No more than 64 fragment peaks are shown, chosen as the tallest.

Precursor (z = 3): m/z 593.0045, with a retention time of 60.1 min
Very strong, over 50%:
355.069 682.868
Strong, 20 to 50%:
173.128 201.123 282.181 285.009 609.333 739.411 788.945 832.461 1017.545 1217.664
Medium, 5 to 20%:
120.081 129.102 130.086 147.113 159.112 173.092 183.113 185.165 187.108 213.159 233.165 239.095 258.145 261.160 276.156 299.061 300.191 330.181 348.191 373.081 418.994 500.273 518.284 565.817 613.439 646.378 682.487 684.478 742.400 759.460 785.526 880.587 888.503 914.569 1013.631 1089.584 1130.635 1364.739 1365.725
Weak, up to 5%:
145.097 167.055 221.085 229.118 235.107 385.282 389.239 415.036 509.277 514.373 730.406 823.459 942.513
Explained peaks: y1 147.113 | y2 276.156 | y3 389.239 | y4 518.284 | y5 646.378 | y6 759.460 | y7 888.503 | y8 1017.545 | y8(2+) 509.277 | y9 1130.635 | y9(2+) 565.817 | y10 1217.664 | y10(2+) 609.333 | y11 1364.739 | y11(2+) 682.868 | y12(2+) 739.411 | y13(2+) 788.945 | y14(2+) 832.461 | b2 201.123 | b3 300.191 | y1-18 129.102 | y1-17 130.086 | y2-18 258.145 | y4-18 500.273 | y12-18(2+) 730.406 | y14-18(2+) 823.459 | b2-18 183.113 | b3-18 282.181 | a2 173.128 | internal SV-28 159.112 | internal VI-28 185.165 | internal SV 187.108 | internal VI 213.159 | internal IF-28 233.165 | internal FS 235.107 | internal IF 261.160 | internal IFS-18 330.181 | internal IFS 348.191 | Imm-F 120.081
Likeliest peptide: ISVIFSLEELKEIEK (prob. 99%)
Calculated monoisotopic mass: 1775.9921 Da
Precursor error: -0.2 ppm
Intensity explained: 68%
Backbone bonds with an ion: 14 of 14
Protein: Gamma-tubulin complex component 6 (TUBGCP6, Q96RT7)
Precursor neutral mass: 1775.992 Da

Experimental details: The sample was prepared from Homo sapiens. Digested with trypsin. Fragment ions were generated by HCD.